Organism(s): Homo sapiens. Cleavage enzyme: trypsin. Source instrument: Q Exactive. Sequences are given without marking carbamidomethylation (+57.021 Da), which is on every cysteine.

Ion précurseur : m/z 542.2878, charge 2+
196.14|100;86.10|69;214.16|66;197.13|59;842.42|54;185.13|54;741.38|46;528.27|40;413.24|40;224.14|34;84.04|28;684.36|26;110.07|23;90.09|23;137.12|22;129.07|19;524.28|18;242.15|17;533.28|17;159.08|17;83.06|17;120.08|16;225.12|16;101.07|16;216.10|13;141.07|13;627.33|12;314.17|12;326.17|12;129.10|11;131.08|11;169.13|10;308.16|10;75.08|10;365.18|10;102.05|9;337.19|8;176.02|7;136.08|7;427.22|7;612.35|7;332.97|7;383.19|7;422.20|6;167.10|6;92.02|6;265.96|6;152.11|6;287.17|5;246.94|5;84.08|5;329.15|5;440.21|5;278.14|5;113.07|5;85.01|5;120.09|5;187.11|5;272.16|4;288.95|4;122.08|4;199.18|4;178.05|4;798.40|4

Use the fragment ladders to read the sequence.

The neutral mass of the precursor (m/z 542.2878, 2+) is 1082.561 Da.

The y series goes from the C-terminus, and its starting value is water plus a proton (19.018):
y1 185.13: +166.11 = R(+10.01)
y2 314.17: +129.04 = E
y3 413.24: +99.07 = V
y4 528.27: +115.03 = D
y5 627.33: +99.06 = V
y6 684.36: +57.03 = G
y7 741.38: +57.02 = G
y8 842.42: +101.04 = T
Whole peptide (MH+) minus the last y ion: 241.15 = maybe L/I + Q; order not shown

What the steps support is <241.15>TGGVDVER[Label:13C(6)15N(4)]; they leave the rest open.

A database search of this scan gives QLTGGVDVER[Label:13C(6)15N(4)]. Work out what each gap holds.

241.15: QL, 241.143 by calculation
Peptide mass: 1082.560 Da (calculated).

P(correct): 99%
Ion assignments: L/I immonium (86.10), a2 (214.16), y8 (842.42), y1 (185.13), y7 (741.38), y4 (528.27), y3 (413.24), b2-H2O (224.14), E-H2O immonium (84.04), y6 (684.36), b2 (242.15), precursor-H2O²⁺ (533.28), internal TG (159.08), b2-NH3 (225.12), a1 (101.07), internal TGG (216.10), internal TG-H2O (141.07), y5 (627.33), y2 (314.17), b3-NH3 (326.17), internal TG-CO (131.08), E immonium (102.05), b4-NH3 (383.19), internal GGVD (329.15), b5-NH3 (440.21), internal LTG (272.16)